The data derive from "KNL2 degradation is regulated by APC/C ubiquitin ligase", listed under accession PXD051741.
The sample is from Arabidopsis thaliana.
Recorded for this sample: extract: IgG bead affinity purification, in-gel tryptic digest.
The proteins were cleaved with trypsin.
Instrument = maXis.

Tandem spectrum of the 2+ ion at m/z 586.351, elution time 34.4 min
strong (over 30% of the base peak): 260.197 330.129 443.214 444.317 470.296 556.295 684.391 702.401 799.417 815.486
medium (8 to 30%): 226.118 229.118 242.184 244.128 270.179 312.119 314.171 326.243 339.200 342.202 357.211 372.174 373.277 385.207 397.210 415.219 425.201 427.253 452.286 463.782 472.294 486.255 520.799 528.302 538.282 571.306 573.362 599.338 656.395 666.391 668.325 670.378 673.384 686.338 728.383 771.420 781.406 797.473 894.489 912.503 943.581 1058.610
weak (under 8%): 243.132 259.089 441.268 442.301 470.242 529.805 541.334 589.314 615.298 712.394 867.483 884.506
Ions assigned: 260.197 -> y2 +IK, 373.277 -> y3 +I, 444.317 -> y4 +A, 573.362 -> y5 +E, 702.401 -> y6 +E, 815.486 -> y7 +L, 943.581 -> y8 +K, 472.294 -> y8^2+, 1058.610 -> y9 +D, 529.805 -> y9^2+, 229.118 -> b2 +LD, 357.211 -> b3 +K, 470.296 -> b4 +L, 599.338 -> b5 +E, 728.383 -> b6 +E, 799.417 -> b7 +A, 912.503 -> b8 +I, 242.184 -> y2-18, 684.391 -> y6-18, 797.473 -> y7-18, 463.782 -> y8-17^2+, 520.799 -> y9-18^2+, 339.200 -> b3-18, 452.286 -> b4-18, 781.406 -> b7-18, 894.489 -> b8-18, 442.301 -> a4, 771.420 -> a7, 884.506 -> a8, 243.132 -> internal LE, 244.128 -> internal DK, 312.119 -> internal EEA-18, 314.171 -> internal EAI, 330.129 -> internal EEA, 372.174 -> internal LEE, 427.253 -> internal EAII, 443.214 -> internal LEEA, 486.255 -> internal DKLE
Proposed sequence: LDKLEEAIIK
Confidence: secure, 99%
Calculated monoisotopic mass: 1170.6860 Da
Explained intensity: 75%
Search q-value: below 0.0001
Observed mass: 1170.687 Da